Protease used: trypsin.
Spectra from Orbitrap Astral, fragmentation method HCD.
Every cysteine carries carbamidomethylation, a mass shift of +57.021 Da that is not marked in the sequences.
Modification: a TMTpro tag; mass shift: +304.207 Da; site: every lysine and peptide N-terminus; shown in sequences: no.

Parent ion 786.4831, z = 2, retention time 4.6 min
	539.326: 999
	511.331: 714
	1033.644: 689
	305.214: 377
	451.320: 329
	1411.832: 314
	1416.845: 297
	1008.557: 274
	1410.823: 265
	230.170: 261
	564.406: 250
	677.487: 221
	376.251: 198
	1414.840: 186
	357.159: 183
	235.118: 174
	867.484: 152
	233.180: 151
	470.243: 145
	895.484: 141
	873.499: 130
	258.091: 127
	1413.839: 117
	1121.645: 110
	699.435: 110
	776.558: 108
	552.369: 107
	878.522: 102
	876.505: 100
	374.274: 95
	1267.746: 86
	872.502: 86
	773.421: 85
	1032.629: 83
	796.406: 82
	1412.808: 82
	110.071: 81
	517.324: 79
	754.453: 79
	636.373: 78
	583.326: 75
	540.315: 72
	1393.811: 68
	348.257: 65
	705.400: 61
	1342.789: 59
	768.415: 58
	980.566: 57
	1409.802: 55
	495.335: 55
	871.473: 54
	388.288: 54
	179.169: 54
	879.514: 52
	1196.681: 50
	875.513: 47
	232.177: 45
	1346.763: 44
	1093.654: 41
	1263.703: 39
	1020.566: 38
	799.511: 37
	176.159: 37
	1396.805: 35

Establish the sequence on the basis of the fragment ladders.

From precursor m/z 786.4831 and charge 2+, the neutral mass comes to 1570.952 Da.

y series (read from the C-terminus; start 19.018, water plus a proton):
y1 451.320: +432.302 = K(+304.21)
y2 564.406: +113.086 = L/I
y3 677.487: +113.081 = L/I
y4 776.558: +99.071 = V
y6 1033.644: +257.086 = perhaps C(+57.02) + P, or E + Q (order unknown)
Step from the final y ion to the whole peptide (MH+): 538.31 = perhaps A + Y, or F + S, or H + P, after taking off the terminal +304.21 (order unknown)

b ions, from the N-terminus, starting at a proton (1.007):
b2 539.326: +538.319 = perhaps A + Y, or F + S, or H + P, after taking off the terminal +304.21 (order unknown)
b3 636.373: +97.047 = P
b4 796.406: +160.033 = C(+57.02)
b5 895.484: +99.078 = V
b6 1008.557: +113.073 = L/I
b7 1121.645: +113.088 = L/I
The gap from the last b ion to the whole peptide (MH+, less water) is 432.30, which corresponds to K(+304.21)

That gives <gap 538.319>PCVLLK; these steps do not settle the rest. Any L could be I.

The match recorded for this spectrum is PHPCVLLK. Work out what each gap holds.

538.319 Da is [+304.2071]-PH, whose residues add up to 538.319.
Total: 1570.951 Da calculated, 1570.952 Da from the precursor.

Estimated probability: 99%
Peak assignments: Imm-H = 110.071; int(HP) = 235.118; int(PC) = 258.091; whole tag = 305.214; int(PCV) = 357.159; a1 = 374.274; y1 = 451.320; int(PCVL) = 470.243; a2 = 511.331; y6²⁺ = 517.324; b2 = 539.326; y2 = 564.406; int(PCVLL) = 583.326; b3 = 636.373; y3 = 677.487; a4 = 768.415; y4 = 776.558; b4 = 796.406; a5 = 867.484; b5 = 895.484; a6 = 980.566; b6 = 1008.557; y6 = 1033.644; a7 = 1093.654; b7 = 1121.645